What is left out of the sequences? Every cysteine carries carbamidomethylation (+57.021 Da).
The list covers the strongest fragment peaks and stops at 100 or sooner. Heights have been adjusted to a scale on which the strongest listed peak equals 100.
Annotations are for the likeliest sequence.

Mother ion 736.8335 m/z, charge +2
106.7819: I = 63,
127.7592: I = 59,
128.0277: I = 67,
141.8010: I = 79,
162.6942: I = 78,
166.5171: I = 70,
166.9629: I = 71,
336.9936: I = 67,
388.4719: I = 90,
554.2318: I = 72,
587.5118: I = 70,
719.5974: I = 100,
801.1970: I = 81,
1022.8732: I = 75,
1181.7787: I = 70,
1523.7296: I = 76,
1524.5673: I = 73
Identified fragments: b4 (554.2318)
Assignment: DFQYEAMQERR
Match probability: 60%

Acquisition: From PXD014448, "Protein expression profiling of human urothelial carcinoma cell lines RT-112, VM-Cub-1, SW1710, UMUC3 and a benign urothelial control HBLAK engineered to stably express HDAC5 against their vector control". Source organism: Homo sapiens. Recorded for this sample: strain: VM-CUB-1; material: cultured cells; genotype: HDAC5 overexpression (lentiviral); health: urothelial carcinoma; medium: DMEM GlutaMAX with 10% fetal calf serum. The proteins had been digested by trypsin. Measured on Q Exactive (HCD).